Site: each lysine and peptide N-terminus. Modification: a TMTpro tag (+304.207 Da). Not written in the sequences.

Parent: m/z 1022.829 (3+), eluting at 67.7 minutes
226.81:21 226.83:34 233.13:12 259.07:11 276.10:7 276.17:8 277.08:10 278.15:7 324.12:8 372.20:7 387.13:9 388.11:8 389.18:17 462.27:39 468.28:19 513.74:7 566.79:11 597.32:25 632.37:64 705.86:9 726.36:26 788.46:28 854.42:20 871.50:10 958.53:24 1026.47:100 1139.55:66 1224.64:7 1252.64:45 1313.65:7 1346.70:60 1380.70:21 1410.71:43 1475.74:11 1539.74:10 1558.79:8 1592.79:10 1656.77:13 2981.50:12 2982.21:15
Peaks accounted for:
* 259.07 = internal M(+15.99)E-H2O
* 276.10 = internal QM(+15.99)
* 276.17 = y2
* 277.08 = internal M(+15.99)E
* 389.18 = internal IQM(+15.99)
* 462.27 = y4
* 468.28 = b1
* 566.79 = y11-H2O^2+
* 597.32 = b2
* 632.37 = y6
* 705.86 = y13^2+
* 726.36 = b3
* 788.46 = y8
* 854.42 = b4
* 871.50 = y9-CH4SO
* 958.53 = y10-CH4SO
* 1026.47 = b6
* 1139.55 = b7
* 1224.64 = a8
* 1252.64 = b8
* 1313.65 = y12
* 1346.70 = y13-CH4SO
* 1380.70 = b9
* 1410.71 = y13
* 1539.74 = y14
* 1656.77 = b11
Possible identities:
#1 YEEQGDLIQM(+15.99)EPYQSM(+15.99)GVGISVTR	high
Modifications: oxidation on M10 and oxidation on M16
Chemical formula: C125[13C]7H209N31[15N]2O46S2
Monoisotopic mass: 3065.4646 Da
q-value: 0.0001
Protein: Uncharacterized protein (Bd2005, Q6MLK3)
Residues: 271-294
Species: Bdellovibrio bacteriovorus
Measured neutral mass: 3065.465 Da

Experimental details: The biological material was derived from Bdellovibrio bacteriovorus HD100. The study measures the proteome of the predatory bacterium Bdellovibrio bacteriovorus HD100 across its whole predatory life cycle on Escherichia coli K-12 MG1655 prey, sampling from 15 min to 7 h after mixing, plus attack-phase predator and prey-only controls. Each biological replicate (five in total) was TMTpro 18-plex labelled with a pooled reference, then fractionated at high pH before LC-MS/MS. Experimental condition: strain: HD100 and K-12 MG1655; material: cell pellet; genotype: wild type; medium: Ca/HEPES buffer. The proteins were cleaved with trypsin. Instrument used: Orbitrap Fusion Lumos.